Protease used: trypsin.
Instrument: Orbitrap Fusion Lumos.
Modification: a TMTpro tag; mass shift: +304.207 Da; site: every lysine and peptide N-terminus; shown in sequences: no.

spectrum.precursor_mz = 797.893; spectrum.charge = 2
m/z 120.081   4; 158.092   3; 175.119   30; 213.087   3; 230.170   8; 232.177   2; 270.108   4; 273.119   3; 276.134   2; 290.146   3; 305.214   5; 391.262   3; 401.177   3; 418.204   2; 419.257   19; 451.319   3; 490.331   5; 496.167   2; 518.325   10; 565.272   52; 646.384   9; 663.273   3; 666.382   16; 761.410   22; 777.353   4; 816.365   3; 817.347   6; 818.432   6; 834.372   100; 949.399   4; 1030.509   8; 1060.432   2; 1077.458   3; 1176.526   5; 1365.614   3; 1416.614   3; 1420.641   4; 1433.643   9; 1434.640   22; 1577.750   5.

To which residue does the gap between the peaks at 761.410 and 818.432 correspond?
The residue matching the gap of 57.022 is glycine (G), residue mass 57.021.

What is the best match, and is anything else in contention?
NVQDGPDFQDR
Match confidence: almost certain

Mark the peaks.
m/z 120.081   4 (Imm-F); 158.092   3 (y1-NH3); 175.119   30 (y1); 213.087   3 (internal-PD); 230.170   8 (none); 232.177   2 (none); 270.108   4 (internal-DGP); 273.119   3 (y2-NH3); 276.134   2 (internal-FQ); 290.146   3 (y2); 305.214   5 (tag ion); 391.262   3 (a1); 401.177   3 (y3-NH3); 418.204   2 (y3); 419.257   19 (b1); 451.319   3 (none); 490.331   5 (a2); 496.167   2 (none); 518.325   10 (b2); 565.272   52 (y4); 646.384   9 (b3); 663.273   3 (y5-NH3); 666.382   16 (none); 761.410   22 (b4); 777.353   4 (y6); 816.365   3 (y7-H2O); 817.347   6 (y7-NH3); 818.432   6 (b5); 834.372   100 (y7); 949.399   4 (y8); 1030.509   8 (b7); 1060.432   2 (y9-NH3); 1077.458   3 (y9); 1176.526   5 (y10); 1365.614   3 (none); 1416.614   3 (none); 1420.641   4 (none); 1433.643   9 (none); 1434.640   22 (none); 1577.750   5 (none).

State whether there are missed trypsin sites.
No missed sites.